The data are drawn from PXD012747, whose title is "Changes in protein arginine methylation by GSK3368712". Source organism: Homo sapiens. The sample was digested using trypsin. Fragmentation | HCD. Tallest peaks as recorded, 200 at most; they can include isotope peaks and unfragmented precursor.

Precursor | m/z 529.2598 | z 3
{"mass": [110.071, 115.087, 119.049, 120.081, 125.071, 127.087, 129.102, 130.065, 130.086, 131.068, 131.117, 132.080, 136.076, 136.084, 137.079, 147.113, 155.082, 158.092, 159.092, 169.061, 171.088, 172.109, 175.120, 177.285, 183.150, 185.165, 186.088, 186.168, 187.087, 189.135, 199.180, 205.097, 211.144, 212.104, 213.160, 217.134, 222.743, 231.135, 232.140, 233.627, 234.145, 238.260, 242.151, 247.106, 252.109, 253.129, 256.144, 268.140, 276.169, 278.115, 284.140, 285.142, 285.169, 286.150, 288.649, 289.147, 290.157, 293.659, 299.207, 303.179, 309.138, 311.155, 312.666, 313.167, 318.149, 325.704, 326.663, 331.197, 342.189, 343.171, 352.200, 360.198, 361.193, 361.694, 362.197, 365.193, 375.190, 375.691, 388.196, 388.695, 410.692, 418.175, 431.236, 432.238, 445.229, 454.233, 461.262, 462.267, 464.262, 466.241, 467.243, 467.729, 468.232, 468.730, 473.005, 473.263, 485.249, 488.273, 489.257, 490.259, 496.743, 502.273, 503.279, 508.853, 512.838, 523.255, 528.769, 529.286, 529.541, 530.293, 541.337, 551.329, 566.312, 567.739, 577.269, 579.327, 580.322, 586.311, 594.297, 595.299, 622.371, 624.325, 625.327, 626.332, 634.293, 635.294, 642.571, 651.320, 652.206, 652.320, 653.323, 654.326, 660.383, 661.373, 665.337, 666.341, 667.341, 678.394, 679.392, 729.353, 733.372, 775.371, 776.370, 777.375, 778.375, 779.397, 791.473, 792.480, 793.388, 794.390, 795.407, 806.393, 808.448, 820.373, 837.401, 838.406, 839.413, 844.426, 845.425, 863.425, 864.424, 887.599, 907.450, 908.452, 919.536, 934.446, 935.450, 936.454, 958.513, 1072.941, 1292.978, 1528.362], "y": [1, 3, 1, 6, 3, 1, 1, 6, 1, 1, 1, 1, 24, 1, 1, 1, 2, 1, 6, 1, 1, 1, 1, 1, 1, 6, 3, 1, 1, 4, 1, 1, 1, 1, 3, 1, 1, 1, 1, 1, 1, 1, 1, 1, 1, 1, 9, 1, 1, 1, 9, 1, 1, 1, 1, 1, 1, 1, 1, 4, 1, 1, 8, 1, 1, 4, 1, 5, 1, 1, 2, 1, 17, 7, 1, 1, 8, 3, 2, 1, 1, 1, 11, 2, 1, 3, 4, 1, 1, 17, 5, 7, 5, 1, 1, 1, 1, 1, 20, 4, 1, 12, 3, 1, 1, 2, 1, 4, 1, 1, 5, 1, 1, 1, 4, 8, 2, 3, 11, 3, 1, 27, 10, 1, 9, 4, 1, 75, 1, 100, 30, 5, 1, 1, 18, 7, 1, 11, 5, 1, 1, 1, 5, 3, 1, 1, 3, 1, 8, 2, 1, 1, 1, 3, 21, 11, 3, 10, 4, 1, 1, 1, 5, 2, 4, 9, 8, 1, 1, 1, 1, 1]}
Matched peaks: y1 +R(me) at 189.135, y2 +N at 303.179, y3 +Y at 466.241, y3(2+) at 233.627, y4 +Q at 594.297, y5 +G at 651.320, y6 +W at 837.401, y7 +P at 934.446, y7(2+) at 467.729, b2 +NR(me) at 285.169, b3 +G at 342.189, b4 +F at 489.257, b5 +Y at 652.320, b5(2+) at 326.663, b6(2+) +P at 375.190, b8(2+) +WG at 496.743, y1-17 at 172.109, y2-17 at 286.150, y4-17 at 577.269, y5-17 at 634.293, y6-17 at 820.373, y6-17(2+) at 410.692, b2-17 at 268.140, b5-17(2+) at 318.149, a4 at 461.262, a5 at 624.325, parent-18(3+) at 523.255, parent(2+) at 793.388, GQ-28 internal at 158.092, GQ internal at 186.088, GF internal at 205.097, PW-28 internal at 256.144, YN internal at 278.115, PW internal at 284.140, imm(F) at 120.081, imm(Y) at 136.076, imm(W) at 159.092, imm(Y) 13C at 137.079, PW internal 13C at 285.142, b6(2+) 13C at 375.691, a4 13C at 462.267, y3 13C at 467.243, y7(2+) 13C at 468.232, y7(2+) 13C2 at 468.730, b4 13C at 490.259, y4 13C at 595.299, a5 13C at 625.327, a5 13C2 at 626.332, y5-17 13C at 635.294, b5 13C at 653.323, b5 13C2 at 654.326, y6 13C at 838.406, y6 13C2 at 839.413, y7 13C at 935.450, y7 13C2 at 936.454
Match: NR(me)GFYPWGQYNR(me)
Probability: 85%
Lower-ranked matches: something else [15%]
Cleavages seen: 10 of 11 | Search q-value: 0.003 | Species: Homo sapiens | Measured neutral mass: 1584.758 Da | Order not shown by the fragments: N1-R2